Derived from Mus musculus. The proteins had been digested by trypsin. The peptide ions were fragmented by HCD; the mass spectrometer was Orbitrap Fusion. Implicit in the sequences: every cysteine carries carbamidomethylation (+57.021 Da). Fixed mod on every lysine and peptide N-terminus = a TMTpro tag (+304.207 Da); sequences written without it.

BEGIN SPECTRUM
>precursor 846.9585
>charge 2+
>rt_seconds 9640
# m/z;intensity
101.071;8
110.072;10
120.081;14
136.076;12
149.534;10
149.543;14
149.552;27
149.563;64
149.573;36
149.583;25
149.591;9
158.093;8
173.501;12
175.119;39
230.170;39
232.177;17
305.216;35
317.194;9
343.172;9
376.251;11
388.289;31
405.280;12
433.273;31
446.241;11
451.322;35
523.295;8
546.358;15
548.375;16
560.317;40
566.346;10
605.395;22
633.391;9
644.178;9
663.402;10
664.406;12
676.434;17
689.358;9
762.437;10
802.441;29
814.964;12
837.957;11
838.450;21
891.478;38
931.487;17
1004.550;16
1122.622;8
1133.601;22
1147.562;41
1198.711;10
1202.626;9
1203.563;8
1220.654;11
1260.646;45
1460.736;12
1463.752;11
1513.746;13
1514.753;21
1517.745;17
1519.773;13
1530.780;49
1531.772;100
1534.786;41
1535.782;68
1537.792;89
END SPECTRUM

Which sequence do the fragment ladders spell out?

From precursor m/z 846.9585 and charge 2+, the neutral mass comes to 1691.902 Da.

The y series goes from the C-terminus, and its starting value is water plus a proton (19.018):
y1 175.119: +156.101 = R
y ion 560.317: +385.198 = an unread stretch
y ion 689.358: +129.041 = E
y ion 802.441: +113.083 = L/I
y ion 931.487: +129.046 = E
y ion 1147.562: +216.075 = a mass that would fit D + T, or E + S
y ion 1260.646: +113.084 = L/I
Interval from the last y ion to the full peptide (MH+): 432.26 = Q with the terminal +304.21

Here is the b series, read from the N-terminus and starting from a proton (1.007):
b1 433.273: +432.266 = Q with the terminal +304.21
b2 546.358: +113.085 = L/I
b3 633.391: +87.033 = S
b4 762.437: +129.046 = E
b5 891.478: +129.041 = E
b6 1004.550: +113.072 = L/I
b7 1133.601: +129.051 = E

From these steps alone: QLSEELE[385.198 Da]R. Leu and Ile weigh the same, so both are written L.

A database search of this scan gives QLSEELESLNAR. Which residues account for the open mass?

SLNA accounts for the 385.198 gap (calc. 385.196).
The peptide's calculated mass is 1691.901 Da.

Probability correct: 0.99
Fragment ions: 101.071 -> imm Q; 158.093 -> y1-NH3; 175.119 -> y1; 305.216 -> cleaved tag; 343.172 -> y3-NH3; 405.280 -> a1; 433.273 -> b1; 546.358 -> b2; 560.317 -> y5; 605.395 -> a3; 633.391 -> b3; 689.358 -> y6; 762.437 -> b4; 802.441 -> y7; 837.957 -> precursor-H2O^2; 838.450 -> precursor-NH3^2; 891.478 -> b5; 931.487 -> y8; 1004.550 -> b6; 1133.601 -> b7; 1147.562 -> y10; 1202.626 -> b8-H2O; 1260.646 -> y11